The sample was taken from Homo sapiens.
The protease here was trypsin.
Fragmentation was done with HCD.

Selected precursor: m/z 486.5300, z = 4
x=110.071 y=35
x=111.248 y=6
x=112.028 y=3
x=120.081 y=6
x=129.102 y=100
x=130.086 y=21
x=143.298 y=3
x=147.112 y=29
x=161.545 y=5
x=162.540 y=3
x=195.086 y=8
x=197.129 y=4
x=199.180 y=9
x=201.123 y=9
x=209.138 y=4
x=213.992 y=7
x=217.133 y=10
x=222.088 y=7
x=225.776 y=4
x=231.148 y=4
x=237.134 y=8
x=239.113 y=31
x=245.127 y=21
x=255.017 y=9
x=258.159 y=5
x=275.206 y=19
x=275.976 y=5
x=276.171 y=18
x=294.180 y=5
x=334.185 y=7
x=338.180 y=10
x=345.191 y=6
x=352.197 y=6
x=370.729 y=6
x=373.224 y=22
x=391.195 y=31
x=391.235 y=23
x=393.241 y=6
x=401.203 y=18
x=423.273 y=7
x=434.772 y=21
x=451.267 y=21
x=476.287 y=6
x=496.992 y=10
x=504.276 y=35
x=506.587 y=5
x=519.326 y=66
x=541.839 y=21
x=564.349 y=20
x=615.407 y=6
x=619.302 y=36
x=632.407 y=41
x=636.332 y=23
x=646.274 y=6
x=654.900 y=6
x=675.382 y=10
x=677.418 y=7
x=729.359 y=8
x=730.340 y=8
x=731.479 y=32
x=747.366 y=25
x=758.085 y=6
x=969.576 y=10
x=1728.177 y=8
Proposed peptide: KFDLDQLITHVLPFKK as its M+1 isotope
How sure: high, 90%
Modifications: none
Formula: C93H148N22O23
Monoisotopic mass: 1941.1088 Da
Share of listed intensity explained: 73%
Measured neutral mass: 1942.091 Da (M+1 peak)
Stretches of unproven order: K1-F2, P13-F14
Matched peaks: 129.102 [y1-H2O]; 519.326 [y4]; 632.407 [y5]; 619.302 [b5]; 504.276 [b4]; 110.071 [imm(H)]; 731.479 [y6]; 239.113 [int(TH)]; 391.195 [b3]; 147.112 [y1]; 747.366 [b6]; 373.224 [int(PFK)]; 434.772 [y7++]; 451.267 [int(ITHV)]; 130.086 [y1-NH3]; 245.127 [int(PF)]; 541.839 [y9++]; 275.206 [y2]; 276.171 [b2]; 217.133 [int(PF-CO)]; 338.180 [int(THV)]; 969.576 [y8]; 729.359 [b6-H2O]; 237.134 [int(HV)]; 730.340 [b6-NH3]; 334.185 [int(ITH-H2O)]; 120.081 [imm(F)]; 352.197 [int(ITH)]; 476.287 [y8-H2O++]; 258.159 [b2-H2O]; 209.138 [int(HV-CO)]